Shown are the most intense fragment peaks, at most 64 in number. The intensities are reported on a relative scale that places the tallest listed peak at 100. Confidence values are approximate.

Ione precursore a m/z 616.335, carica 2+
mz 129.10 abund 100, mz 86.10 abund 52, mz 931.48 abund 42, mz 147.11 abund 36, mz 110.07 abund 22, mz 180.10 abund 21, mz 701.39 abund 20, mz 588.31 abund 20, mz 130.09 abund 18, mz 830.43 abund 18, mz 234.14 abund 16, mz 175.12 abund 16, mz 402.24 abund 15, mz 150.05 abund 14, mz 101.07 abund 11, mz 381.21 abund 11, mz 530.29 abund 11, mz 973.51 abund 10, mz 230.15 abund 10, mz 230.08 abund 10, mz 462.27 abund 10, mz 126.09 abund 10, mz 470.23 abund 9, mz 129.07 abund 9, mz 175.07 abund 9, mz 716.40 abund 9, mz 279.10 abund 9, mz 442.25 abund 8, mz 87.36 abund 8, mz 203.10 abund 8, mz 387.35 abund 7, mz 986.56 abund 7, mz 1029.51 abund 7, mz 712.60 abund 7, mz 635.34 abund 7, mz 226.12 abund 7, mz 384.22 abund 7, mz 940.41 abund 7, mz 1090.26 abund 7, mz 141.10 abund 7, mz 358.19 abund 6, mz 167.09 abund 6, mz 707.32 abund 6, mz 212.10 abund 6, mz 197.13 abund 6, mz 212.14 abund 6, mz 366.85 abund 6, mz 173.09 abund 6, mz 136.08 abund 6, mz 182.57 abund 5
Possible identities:
1. ATKTEIADLNR (confidence 99%)
PTMs: none
Theoretical neutral mass: 1230.6568 Da
Intensity explained: 30%
Bond coverage: 6 of 10
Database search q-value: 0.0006
Fragment assignments:
86.10 imm(L/I)
173.09 b2+
175.12 y1+
384.22 b4-H2O+
402.24 y3+
530.29 y9++
588.31 y5+
701.39 y6+
830.43 b8+
931.48 y8+

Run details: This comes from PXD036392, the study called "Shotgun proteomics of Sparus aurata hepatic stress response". Organism(s): Sparus aurata. Sample details: material: liver; trial: overcrowding; time: 54 days. Cleaved with trypsin. MS instrument: Q Exactive.